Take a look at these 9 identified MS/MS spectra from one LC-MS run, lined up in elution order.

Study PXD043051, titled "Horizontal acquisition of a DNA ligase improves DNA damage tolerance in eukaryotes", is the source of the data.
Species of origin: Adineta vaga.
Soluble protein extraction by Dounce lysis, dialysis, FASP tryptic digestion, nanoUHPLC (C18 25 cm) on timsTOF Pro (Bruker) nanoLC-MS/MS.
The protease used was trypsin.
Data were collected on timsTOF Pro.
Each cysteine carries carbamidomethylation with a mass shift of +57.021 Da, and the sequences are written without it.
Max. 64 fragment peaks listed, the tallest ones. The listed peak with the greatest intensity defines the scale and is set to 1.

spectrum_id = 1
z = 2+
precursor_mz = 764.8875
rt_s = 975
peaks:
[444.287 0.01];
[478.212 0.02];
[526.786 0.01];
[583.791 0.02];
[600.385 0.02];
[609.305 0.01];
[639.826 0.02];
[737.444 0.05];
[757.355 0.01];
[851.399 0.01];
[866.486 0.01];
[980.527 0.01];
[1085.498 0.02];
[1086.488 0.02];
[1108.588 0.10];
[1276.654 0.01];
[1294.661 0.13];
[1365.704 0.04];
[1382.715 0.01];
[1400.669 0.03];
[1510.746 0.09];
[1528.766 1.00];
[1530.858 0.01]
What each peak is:
- 444.287: y4
- 600.385: y5
- 737.444: y6
- 866.486: y7
- 980.527: y8
- 1108.588: y10
- 1294.661: y11
- 1365.704: y12
- 478.212: b4
- 1085.498: b9
- 1276.654: y11-18
- 1528.766: prec
Call: YAWGANEHRPISK - 99%

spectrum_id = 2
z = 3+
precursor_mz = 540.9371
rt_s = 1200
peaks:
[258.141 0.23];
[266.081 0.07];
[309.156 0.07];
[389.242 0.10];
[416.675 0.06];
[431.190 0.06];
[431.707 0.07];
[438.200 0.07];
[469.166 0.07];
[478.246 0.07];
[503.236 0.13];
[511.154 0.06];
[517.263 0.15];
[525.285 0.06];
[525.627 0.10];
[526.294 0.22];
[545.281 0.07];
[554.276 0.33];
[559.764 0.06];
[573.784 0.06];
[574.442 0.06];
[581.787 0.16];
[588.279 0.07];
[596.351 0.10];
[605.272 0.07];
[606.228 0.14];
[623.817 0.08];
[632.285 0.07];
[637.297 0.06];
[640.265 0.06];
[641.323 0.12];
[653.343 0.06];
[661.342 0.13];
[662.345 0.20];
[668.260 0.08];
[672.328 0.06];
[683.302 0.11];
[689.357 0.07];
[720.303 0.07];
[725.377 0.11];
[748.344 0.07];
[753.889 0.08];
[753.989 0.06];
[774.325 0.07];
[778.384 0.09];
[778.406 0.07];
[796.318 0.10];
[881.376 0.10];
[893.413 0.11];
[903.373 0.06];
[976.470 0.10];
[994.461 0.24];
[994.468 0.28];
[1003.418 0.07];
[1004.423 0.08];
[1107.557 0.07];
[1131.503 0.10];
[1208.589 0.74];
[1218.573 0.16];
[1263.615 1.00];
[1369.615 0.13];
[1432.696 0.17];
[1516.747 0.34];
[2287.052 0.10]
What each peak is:
- 389.242: y3
- 526.294: y4
- 641.323: y5
- 778.384: y6
- 893.413: y7
- 994.461: y8
- 1107.557: y9
- 554.276: y9^2
- 1208.589: y10
- 661.342: y11^2
- 725.377: y12^2
- 753.889: y13^2
- 258.141: y2-18
- 438.200: y7-18^2
- 1432.696: y12-17
- 469.166: int(TDHD)
- 503.236: int(HDHI)
Call: NGQITITDHDHIEK - 99%

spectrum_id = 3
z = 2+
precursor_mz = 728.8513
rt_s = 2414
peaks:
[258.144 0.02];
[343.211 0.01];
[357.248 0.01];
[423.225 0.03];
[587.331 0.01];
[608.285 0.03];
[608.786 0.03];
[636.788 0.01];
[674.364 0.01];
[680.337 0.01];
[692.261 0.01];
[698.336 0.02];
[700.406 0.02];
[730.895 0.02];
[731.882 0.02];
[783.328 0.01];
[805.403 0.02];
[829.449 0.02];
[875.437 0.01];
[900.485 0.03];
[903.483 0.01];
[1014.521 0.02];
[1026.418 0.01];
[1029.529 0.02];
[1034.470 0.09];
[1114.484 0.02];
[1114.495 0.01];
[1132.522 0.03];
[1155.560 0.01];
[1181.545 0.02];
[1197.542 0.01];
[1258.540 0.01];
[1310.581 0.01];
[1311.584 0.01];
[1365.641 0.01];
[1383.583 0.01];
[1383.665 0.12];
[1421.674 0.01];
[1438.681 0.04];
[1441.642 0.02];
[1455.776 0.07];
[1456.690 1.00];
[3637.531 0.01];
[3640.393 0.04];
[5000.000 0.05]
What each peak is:
- 423.225: y3
- 783.328: y6
- 1114.484: y9
- 343.211: b3
- 674.364: b6
- 805.403: b7
- 1034.470: b9
- 1181.545: b10
- 1310.581: b11
- 258.144: y2-18
- 1456.690: prec
- 1311.584: b11 isotope
Call: SVRPSFMNDFEK - 90%

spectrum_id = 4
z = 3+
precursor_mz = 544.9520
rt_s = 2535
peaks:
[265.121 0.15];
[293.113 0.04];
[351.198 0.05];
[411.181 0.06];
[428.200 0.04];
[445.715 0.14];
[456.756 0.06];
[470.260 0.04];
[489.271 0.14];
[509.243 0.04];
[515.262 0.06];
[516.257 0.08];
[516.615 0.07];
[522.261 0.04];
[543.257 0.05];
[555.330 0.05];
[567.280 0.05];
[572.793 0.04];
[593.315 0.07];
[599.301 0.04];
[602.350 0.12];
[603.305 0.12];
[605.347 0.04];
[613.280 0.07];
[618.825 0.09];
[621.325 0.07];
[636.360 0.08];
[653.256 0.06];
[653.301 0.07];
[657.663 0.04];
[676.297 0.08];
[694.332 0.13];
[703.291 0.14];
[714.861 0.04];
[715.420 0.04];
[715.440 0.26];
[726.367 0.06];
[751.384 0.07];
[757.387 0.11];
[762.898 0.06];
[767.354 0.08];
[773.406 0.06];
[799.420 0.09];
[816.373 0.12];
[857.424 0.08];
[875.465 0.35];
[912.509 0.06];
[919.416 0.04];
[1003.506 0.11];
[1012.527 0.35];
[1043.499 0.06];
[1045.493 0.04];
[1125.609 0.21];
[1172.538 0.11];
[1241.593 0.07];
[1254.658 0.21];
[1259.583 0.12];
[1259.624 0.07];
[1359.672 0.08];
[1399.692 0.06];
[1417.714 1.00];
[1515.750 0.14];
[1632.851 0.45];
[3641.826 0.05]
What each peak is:
- 489.271: y4
- 602.350: y5
- 715.440: y6
- 875.465: y7
- 1012.527: y8
- 1125.609: y9
- 1254.658: y10
- 1417.714: y11
- 773.406: y12^2
- 621.325: b5
- 516.257: b8^2
- 572.793: b9^2
- 694.332: b11^2
- 618.825: y10-18^2
- 1399.692: y11-18
- 603.305: b5-18
- 1241.593: b10-17
- 351.198: a3
- 1632.851: prec
- 293.113: int(YE)
- 411.181: int(LHC)
- 470.260: int(LLNE)
- 543.257: int(YELH)
Call: SKYELHCLLNEVK - 99%

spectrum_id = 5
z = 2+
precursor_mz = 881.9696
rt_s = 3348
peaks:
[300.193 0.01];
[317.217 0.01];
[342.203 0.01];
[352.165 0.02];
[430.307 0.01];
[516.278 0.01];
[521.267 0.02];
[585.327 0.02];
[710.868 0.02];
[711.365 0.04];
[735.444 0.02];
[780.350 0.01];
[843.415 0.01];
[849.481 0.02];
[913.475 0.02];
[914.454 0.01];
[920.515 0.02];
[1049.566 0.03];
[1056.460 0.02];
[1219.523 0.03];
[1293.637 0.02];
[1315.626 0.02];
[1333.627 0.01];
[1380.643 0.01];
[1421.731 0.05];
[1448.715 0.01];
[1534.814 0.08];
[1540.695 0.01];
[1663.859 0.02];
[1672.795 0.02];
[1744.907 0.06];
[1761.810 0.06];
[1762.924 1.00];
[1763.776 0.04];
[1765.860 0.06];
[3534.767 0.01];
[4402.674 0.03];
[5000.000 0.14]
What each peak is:
- 317.217: y3
- 430.307: y4
- 735.444: y7
- 849.481: y8
- 920.515: y9
- 1049.566: y10
- 1293.637: y12
- 1421.731: y13
- 711.365: y13^2
- 1534.814: y14
- 1663.859: y15
- 342.203: b3
- 585.327: b5
- 843.415: b7
- 914.454: b8
- 1333.627: b12
- 300.193: y3-17
- 516.278: y10-18^2
- 1315.626: b12-18
- 1762.924: prec
Call: VEIKDEEANASFLLGK - 99%

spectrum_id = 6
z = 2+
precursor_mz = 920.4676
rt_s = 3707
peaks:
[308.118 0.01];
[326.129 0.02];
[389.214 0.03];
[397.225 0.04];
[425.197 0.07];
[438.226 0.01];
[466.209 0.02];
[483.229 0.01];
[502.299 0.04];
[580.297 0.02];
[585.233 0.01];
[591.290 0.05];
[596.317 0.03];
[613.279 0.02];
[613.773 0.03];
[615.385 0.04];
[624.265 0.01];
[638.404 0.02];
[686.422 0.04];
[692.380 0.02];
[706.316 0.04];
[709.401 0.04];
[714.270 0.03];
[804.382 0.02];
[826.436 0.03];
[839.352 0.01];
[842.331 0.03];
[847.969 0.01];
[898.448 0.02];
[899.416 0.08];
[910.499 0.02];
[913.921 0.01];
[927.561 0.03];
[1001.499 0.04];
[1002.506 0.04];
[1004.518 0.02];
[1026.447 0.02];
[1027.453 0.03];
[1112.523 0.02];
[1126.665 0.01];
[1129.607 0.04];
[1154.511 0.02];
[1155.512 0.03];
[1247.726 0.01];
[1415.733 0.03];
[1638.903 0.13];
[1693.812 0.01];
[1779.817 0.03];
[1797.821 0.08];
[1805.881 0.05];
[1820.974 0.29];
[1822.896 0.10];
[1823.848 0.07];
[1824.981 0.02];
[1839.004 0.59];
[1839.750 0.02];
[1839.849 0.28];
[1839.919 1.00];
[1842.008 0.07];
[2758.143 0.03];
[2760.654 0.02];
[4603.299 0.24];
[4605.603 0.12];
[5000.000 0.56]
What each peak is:
- 389.214: y3
- 502.299: y4
- 615.385: y5
- 686.422: y6
- 927.561: y8
- 1126.665: y10
- 1415.733: y12
- 826.436: y14^2
- 326.129: b3
- 425.197: b4
- 585.233: b5
- 714.270: b6
- 842.331: b7
- 1026.447: b9
- 1154.511: b10
- 613.279: b11^2
- 1693.812: b15
- 308.118: b3-18
- 1839.919: prec
- 1155.512: b10 isotope
Call: GMHVCEQAIQALLNQK - 90%

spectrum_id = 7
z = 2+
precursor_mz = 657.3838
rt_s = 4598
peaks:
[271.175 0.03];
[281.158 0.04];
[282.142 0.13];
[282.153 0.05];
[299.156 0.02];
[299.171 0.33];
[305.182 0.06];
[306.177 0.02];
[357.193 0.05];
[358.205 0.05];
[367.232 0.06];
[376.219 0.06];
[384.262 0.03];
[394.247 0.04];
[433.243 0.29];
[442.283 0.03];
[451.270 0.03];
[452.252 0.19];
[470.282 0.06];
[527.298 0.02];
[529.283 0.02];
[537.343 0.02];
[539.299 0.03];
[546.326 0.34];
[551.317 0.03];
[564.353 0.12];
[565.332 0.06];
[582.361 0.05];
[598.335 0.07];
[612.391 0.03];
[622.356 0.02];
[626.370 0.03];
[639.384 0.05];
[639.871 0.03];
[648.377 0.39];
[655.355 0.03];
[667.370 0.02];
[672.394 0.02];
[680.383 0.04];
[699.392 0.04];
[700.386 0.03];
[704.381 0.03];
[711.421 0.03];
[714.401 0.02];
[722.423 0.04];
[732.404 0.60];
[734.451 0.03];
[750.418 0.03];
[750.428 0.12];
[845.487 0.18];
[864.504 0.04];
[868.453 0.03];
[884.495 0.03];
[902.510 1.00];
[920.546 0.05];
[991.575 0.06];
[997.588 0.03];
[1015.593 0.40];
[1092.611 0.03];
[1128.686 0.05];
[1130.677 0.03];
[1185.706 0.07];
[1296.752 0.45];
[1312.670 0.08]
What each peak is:
- 305.182: y3
- 376.219: y4
- 433.243: y5
- 546.326: y6
- 732.404: y7
- 845.487: y8
- 902.510: y9
- 1015.593: y10
- 1128.686: y11
- 1185.706: y12
- 299.171: b3
- 582.361: b6
- 358.205: y4-18
- 714.401: y7-18
- 884.495: y9-18
- 997.588: y10-18
- 281.158: b3-18
- 282.142: b3-17
- 394.247: b4-18
- 451.270: b5-18
- 452.252: b5-17
- 564.353: b6-18
- 565.332: b6-17
- 750.428: b7-18
- 864.504: b8-17
- 991.575: b10-18
- 1092.611: b11-18
- 271.175: a3
- 648.377: prec-18^2
- 357.193: int(GLW)
Call: QGLIGLWIGATGK - 99%

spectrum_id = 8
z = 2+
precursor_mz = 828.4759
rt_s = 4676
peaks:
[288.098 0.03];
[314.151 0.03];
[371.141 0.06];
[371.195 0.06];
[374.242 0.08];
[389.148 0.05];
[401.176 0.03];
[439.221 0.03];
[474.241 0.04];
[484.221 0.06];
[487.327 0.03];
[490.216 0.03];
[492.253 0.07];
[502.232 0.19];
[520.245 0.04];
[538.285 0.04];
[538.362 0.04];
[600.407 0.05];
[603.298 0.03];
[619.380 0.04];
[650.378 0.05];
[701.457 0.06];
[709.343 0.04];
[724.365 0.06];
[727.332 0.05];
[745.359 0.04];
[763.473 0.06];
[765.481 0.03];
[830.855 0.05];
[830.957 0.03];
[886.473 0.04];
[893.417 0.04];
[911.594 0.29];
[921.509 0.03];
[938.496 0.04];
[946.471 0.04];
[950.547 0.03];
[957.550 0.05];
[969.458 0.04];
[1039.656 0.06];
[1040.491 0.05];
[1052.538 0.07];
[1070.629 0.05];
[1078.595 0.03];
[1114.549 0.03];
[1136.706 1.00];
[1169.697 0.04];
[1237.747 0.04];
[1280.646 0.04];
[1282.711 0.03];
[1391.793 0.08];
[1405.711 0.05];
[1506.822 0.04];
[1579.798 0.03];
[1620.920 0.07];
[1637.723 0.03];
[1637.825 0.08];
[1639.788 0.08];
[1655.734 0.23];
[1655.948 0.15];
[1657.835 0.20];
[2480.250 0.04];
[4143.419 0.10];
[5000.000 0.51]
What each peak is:
- 374.242: y3
- 487.327: y4
- 600.407: y5
- 701.457: y6
- 911.594: y8
- 1039.656: y10
- 1136.706: y11
- 1237.747: y12
- 619.380: y12^2
- 520.245: b5
- 745.359: b8
- 1282.711: b13
- 314.151: b3-18
- 502.232: b5-18
- 492.253: a5
- 1655.948: prec
- 538.362: int(PITLI)
Call: ISMSTPGAPITLILNK - 99%

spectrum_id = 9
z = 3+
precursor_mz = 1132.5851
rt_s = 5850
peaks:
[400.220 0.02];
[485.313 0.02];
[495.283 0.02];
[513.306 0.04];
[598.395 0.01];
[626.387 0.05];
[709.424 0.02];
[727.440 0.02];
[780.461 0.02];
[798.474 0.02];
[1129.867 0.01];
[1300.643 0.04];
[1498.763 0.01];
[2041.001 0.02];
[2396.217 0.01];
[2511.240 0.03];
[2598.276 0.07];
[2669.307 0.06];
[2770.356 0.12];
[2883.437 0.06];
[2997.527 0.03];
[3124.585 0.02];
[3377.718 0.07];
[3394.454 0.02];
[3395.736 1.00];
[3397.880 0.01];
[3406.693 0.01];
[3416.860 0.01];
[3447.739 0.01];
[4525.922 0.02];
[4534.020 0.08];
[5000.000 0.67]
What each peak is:
- 2041.001: y17
- 2396.217: y20
- 2511.240: y21
- 2598.276: y22
- 2669.307: y23
- 2770.356: y24
- 2883.437: y25
- 1498.763: y26^2
- 3124.585: y27
- 400.220: b4
- 513.306: b5
- 626.387: b6
- 727.440: b7
- 798.474: b8
- 709.424: b7-18
- 780.461: b8-18
- 598.395: a6
- 3395.736: prec
Call: TGIQLLTASDELIETLEDHQVQLQNMLQSK - 90%